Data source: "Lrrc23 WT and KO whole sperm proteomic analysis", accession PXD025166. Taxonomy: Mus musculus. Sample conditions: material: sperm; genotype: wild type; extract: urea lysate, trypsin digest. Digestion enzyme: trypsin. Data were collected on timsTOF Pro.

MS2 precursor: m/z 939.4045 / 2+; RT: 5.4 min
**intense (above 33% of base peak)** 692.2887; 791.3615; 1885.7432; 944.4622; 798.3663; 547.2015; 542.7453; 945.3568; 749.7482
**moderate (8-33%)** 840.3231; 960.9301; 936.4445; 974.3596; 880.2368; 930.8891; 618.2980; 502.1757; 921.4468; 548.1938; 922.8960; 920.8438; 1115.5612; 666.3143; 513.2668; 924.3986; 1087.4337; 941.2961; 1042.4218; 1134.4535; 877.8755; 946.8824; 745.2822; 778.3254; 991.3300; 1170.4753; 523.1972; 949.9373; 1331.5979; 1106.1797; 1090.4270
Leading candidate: [+57.0215]-TEDGSPSNELVSGGSDNR
Match probability: 35%
Other contenders: another sequence or form (prob. 65%)
Observed mass: 1876.794 Da
Ions assigned:
y7 692.2887
y8 791.3615
y13 1331.5979
y13^2 666.3143
b5 547.2015
b9 974.3596
b10 1087.4337
precursor-17^2 930.8891